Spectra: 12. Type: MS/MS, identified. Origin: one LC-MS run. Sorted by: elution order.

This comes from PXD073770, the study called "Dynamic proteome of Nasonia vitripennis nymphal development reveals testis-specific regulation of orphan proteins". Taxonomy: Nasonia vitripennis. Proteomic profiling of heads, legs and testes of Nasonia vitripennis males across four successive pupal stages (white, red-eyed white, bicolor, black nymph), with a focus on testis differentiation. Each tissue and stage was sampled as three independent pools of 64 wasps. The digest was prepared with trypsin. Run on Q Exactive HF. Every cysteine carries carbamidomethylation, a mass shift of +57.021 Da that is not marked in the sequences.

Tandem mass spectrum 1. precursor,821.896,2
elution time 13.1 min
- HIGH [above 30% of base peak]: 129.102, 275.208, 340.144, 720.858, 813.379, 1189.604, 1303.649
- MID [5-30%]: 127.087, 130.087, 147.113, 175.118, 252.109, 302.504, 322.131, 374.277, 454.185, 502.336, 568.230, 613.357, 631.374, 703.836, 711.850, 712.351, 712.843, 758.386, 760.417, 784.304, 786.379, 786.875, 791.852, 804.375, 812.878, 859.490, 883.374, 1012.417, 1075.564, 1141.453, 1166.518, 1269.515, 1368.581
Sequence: AMHNNSEVEEQVKK
Estimated probability: 99%
Mods: none; Chemical formula: C67H111N21O25S; Cleavages seen: 12 of 13; Order taken from the database: S6-E7
Peak labels: {"720.858": "y12^2+", "129.102": "y1-H2O", "340.144": "b3", "275.208": "y2", "813.379": "p-NH3^2+", "1303.649": "y11", "1189.604": "y10", "322.131": "b3-H2O", "712.351": "y12-NH3^2+", "454.185": "b4", "1075.564": "y9", "883.374": "b8", "147.113": "y1", "1141.453": "b10", "252.109": "HN internal", "1269.515": "b11", "1012.417": "b9", "784.304": "b7", "760.417": "y6", "1368.581": "b12", "568.230": "b5", "631.374": "y5", "502.336": "y4", "374.277": "y3", "786.379": "y13^2+", "711.850": "y12-H2O^2+", "130.087": "y1-NH3", "859.490": "y7"}

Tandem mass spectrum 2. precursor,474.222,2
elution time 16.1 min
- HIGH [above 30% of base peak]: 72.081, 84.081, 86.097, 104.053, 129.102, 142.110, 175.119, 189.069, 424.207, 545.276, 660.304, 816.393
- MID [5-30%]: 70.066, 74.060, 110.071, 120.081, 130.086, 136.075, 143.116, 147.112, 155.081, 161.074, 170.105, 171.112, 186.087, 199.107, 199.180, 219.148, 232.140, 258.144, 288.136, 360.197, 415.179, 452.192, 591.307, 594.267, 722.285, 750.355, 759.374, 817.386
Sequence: MGVDANQGR
Estimated probability: 99%
Mods: none; Chemical formula: C36H62N14O14S; Cleavages seen: 7 of 8; Order taken from the database: A5-N6
Peak labels: {"104.053": "immonium M", "660.304": "y6", "72.081": "immonium V", "189.069": "b2", "545.276": "y5", "816.393": "y8", "175.119": "y1", "759.374": "y7", "161.074": "a2", "288.136": "b3", "360.197": "y3", "232.140": "y2", "186.087": "AN internal"}

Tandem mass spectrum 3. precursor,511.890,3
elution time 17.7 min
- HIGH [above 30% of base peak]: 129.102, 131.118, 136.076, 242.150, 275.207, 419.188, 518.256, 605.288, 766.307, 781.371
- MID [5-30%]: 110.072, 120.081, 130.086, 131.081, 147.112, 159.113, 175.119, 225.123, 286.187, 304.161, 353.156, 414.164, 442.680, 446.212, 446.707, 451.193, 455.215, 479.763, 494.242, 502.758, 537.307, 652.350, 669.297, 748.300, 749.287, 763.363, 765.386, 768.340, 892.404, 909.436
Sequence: GTGHPSDNYSVDRE
Estimated probability: 90%
Mods: none; Chemical formula: C62H92N20O26; Cleavages seen: 6 of 13; Order taken from the database: G1-H4, P5-N8, R13-E14
Peak labels: {"605.288": "y5", "136.076": "immonium Y", "518.256": "y4", "419.188": "y3", "766.307": "b8", "304.161": "y2", "110.072": "immonium H", "353.156": "b4", "749.287": "b8-NH3", "748.300": "b8-H2O", "131.081": "a2", "414.164": "PSDN internal"}

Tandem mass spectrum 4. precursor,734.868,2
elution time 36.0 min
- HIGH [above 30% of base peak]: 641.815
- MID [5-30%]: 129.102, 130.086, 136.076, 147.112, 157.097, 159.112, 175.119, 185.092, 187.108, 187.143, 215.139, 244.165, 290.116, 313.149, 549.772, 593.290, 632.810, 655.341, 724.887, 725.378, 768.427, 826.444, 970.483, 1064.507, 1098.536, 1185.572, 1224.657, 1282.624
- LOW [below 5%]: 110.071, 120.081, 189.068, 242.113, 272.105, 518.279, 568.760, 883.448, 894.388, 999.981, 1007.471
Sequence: SVPSGASDLHELEK
Estimated probability: 99%
Mods: none; Chemical formula: C62H101N17O24; Cleavages seen: 9 of 13; Order taken from the database: S1-V2, G5-A6, E11-E13
Peak labels: {"641.815": "y12^2+", "159.112": "a2", "129.102": "y1-H2O", "1282.624": "y12", "1185.572": "y11", "1098.536": "y10", "593.290": "y11^2+", "970.483": "y8", "185.092": "PS internal", "147.112": "y1", "632.810": "y12-H2O^2+", "549.772": "y10^2+", "157.097": "PS-CO internal", "655.341": "y5", "187.108": "b2", "768.427": "y6", "313.149": "PSGA internal", "130.086": "y1-NH3", "110.071": "immonium H", "242.113": "PSG internal", "883.448": "y7", "518.279": "y4"}

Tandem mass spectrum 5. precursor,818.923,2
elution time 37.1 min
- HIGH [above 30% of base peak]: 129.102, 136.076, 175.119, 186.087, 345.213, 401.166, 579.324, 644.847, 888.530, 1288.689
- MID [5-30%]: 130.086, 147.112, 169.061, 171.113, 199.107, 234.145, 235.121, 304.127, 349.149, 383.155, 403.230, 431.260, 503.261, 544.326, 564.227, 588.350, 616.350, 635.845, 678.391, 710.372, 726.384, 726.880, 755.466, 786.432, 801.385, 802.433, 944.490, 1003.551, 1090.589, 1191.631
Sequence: ANYPTSDPIVPHPTK
Estimated probability: 99%
Mods: none; Chemical formula: C74H113N19O23; Cleavages seen: 10 of 14; Order taken from the database: A1-N2, P8-I9, P11-H12, P13-T14
Peak labels: {"888.530": "y8", "186.087": "b2", "579.324": "y5", "345.213": "y3", "1288.689": "y12", "401.166": "PTSD internal", "644.847": "y12^2+", "136.076": "immonium Y", "129.102": "y1-H2O", "1090.589": "y10", "199.107": "PT internal", "1003.551": "y9", "1191.631": "y11", "147.112": "y1", "726.880": "y13^2+ isotope", "726.384": "y13^2+", "349.149": "b3", "169.061": "b2-NH3", "171.113": "PT-CO internal", "678.391": "y6", "235.121": "PH internal", "635.845": "y12-H2O^2+", "544.326": "PIVPH internal", "130.086": "y1-NH3"}

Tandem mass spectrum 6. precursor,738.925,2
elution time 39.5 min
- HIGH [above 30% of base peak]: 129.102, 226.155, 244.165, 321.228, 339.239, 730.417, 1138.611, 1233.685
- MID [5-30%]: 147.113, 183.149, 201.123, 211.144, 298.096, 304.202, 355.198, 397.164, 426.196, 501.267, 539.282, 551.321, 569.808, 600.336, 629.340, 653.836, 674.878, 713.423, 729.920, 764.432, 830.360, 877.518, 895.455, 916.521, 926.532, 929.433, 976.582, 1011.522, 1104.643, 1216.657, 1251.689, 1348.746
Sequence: KPLPDNVIVQEPK
Estimated probability: 99%
Mods: none; Chemical formula: C67H113N17O20; Cleavages seen: 10 of 12; Order taken from the database: P4-D5, N6-V7
Peak labels: {"244.165": "y2", "1138.611": "y10", "321.228": "b3-H2O", "1233.685": "b11", "339.239": "b3", "129.102": "y1-H2O", "730.417": "p-NH3^2+", "226.155": "b2", "729.920": "p-H2O^2+", "569.808": "y10^2+", "355.198": "y3-H2O", "1348.746": "y12", "183.149": "PL-CO internal", "877.518": "b8", "976.582": "b9", "1251.689": "y11", "600.336": "y5", "147.113": "y1", "926.532": "y8", "1104.643": "b10", "713.423": "y6", "211.144": "PL internal", "501.267": "y4", "674.878": "y12^2+", "551.321": "b5", "764.432": "b7", "539.282": "PDNVI internal", "1216.657": "b11-NH3", "426.196": "PDNV internal"}

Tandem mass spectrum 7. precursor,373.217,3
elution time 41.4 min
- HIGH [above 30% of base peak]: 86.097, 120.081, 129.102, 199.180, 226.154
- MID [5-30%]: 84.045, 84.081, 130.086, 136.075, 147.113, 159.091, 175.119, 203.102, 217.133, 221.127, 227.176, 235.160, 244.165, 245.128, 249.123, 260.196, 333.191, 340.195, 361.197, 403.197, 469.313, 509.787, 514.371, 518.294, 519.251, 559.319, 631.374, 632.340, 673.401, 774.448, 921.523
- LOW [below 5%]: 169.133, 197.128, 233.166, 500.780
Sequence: VPFTGFPKPK
Estimated probability: 99%
Mods: none; Chemical formula: C56H84N12O12; Cleavages seen: 7 of 9; Order taken from the database: G5-F6, P7-K8
Peak labels: {"120.081": "immonium F", "129.102": "y1-H2O", "226.154": "y2-H2O", "147.113": "y1", "244.165": "y2", "469.313": "y4", "559.319": "p^2+", "774.448": "y7", "84.081": "immonium K-NH3", "340.195": "y9^3+", "403.197": "PFTG internal", "673.401": "y6", "235.160": "y4^2+", "130.086": "y1-NH3", "509.787": "y9^2+", "921.523": "y8", "500.780": "y9-H2O^2+", "169.133": "a2", "197.128": "b2"}

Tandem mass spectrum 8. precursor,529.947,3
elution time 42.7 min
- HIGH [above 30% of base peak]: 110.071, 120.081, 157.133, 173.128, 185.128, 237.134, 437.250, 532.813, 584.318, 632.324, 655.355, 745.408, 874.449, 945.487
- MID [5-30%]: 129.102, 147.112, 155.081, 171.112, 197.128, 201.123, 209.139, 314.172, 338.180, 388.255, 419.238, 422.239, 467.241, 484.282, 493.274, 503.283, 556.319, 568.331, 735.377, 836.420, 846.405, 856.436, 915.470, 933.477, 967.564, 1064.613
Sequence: HVTVFAPTNQAFQK
Estimated probability: 99%
Mods: none; Chemical formula: C73H110N20O20; Cleavages seen: 10 of 13; Order taken from the database: H1-V2, N9-Q10, F12-Q13
Peak labels: {"120.081": "immonium F", "655.355": "b6", "584.318": "b5", "237.134": "b2", "437.250": "b4", "110.071": "immonium H", "147.112": "y1", "735.377": "y6", "836.420": "y7", "209.139": "a2", "129.102": "y1-H2O", "467.241": "y8^2+", "933.477": "y8", "422.239": "y3", "493.274": "y4", "419.238": "b4-H2O", "556.319": "a5", "915.470": "y8-H2O", "338.180": "b3"}

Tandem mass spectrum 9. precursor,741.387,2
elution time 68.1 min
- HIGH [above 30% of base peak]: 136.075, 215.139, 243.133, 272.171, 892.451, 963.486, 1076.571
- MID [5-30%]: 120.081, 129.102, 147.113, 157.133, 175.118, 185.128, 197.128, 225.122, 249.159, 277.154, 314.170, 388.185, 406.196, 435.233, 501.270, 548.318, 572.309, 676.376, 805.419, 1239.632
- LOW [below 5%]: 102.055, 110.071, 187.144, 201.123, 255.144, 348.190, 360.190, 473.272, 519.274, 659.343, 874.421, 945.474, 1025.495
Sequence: ELYLASEQLYPR
Estimated probability: 99%
Mods: none; Chemical formula: C68H104N16O21; Cleavages seen: 10 of 11; Order taken from the database: E1-L2
Peak labels: {"963.486": "y8", "136.075": "immonium Y", "892.451": "y7", "243.133": "b2", "1076.571": "y9", "215.139": "a2", "272.171": "y2", "406.196": "b3", "435.233": "y3", "1239.632": "y10", "249.159": "LY-CO internal", "388.185": "b3-H2O", "805.419": "y6", "676.376": "y5", "277.154": "LY internal", "175.118": "y1", "225.122": "b2-H2O", "548.318": "y4", "501.270": "b4-H2O", "157.133": "LA-CO internal", "185.128": "LA internal", "572.309": "b5-H2O", "945.474": "y8-H2O", "255.144": "y2-NH3", "348.190": "YLA internal", "519.274": "b4", "102.055": "a1", "659.343": "b6-H2O"}

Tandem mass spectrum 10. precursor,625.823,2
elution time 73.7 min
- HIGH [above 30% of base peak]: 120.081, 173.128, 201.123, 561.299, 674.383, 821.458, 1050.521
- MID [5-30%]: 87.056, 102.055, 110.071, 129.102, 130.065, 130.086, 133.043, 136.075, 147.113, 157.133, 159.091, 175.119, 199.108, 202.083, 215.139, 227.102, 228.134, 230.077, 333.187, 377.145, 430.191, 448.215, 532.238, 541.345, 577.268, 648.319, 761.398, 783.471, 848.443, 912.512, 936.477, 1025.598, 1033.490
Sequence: SLNDFILDSAR
Estimated probability: 99%
Mods: none; Chemical formula: C54H87N15O19; Cleavages seen: 8 of 10; Order taken from the database: S1-L2, S9-A10
Peak labels: {"173.128": "a2", "561.299": "y5", "674.383": "y6", "821.458": "y7", "1050.521": "y9", "120.081": "immonium F", "201.123": "b2", "333.187": "y3", "936.477": "y8", "448.215": "y4", "175.119": "y1", "230.077": "ND internal", "87.056": "immonium N", "377.145": "NDF internal", "228.134": "LN internal", "202.083": "ND-CO internal", "430.191": "b4", "1033.490": "y9-NH3"}

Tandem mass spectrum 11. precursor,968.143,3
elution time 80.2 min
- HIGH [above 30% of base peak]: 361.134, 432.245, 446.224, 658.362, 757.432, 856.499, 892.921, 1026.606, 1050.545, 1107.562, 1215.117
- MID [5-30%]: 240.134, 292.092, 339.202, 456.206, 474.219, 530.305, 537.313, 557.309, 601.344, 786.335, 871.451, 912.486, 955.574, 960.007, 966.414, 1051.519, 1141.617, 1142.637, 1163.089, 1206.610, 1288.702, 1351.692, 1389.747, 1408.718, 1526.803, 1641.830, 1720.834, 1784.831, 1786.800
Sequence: TSDGISQNYPVVDHTFDAVVVGAGGAGLR
Estimated probability: 90%
Mods: none; Chemical formula: C126H196N36O43; Cleavages seen: 16 of 28; Order taken from the database: T1-G4, S6-Q7, P10-V12, F16-D17, G24-R29
Peak labels: {"1215.117": "y24^2+", "658.362": "y8", "757.432": "y9", "856.499": "y10", "446.224": "a5", "361.134": "b4", "1026.606": "y12", "1107.562": "y22^2+", "1050.545": "y21^2+", "1288.702": "y14", "1389.747": "y15", "1163.089": "y23-NH3^2+", "960.007": "y20-H2O^2+", "474.219": "b5", "1641.830": "y17", "955.574": "y11", "1206.610": "y24-NH3^2+", "1526.803": "y16", "530.305": "y6", "966.414": "b9", "601.344": "y7", "456.206": "b5-H2O"}

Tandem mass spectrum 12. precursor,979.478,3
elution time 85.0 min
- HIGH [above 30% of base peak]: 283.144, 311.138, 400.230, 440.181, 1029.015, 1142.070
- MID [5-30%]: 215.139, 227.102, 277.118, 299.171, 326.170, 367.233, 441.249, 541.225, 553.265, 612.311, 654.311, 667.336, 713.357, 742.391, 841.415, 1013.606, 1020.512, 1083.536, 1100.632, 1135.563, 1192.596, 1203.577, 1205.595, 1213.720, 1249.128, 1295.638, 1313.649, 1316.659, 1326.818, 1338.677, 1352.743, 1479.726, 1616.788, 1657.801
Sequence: YFEITPEPPFVHYINTFQTPDPQR
Estimated probability: 99%
Mods: none; Chemical formula: C139H194N32O39; Cleavages seen: 13 of 23; Order taken from the database: Y1-F2, P6-E7, P8-V11, N15-F17, P20-D21, P22-R24
Peak labels: {"1029.015": "y17^2+", "400.230": "y3", "1142.070": "y19^2+", "283.144": "a2", "440.181": "b3", "311.138": "b2", "1192.596": "y20^2+", "1616.788": "y13", "1479.726": "y12", "1203.577": "y10", "277.118": "FE internal", "1316.659": "y11", "654.311": "b5", "612.311": "y5", "841.415": "y7", "215.139": "IT internal", "1313.649": "y22^2+", "713.357": "y6", "553.265": "b4", "1249.128": "y21^2+", "441.249": "PPFV internal", "227.102": "PE internal"}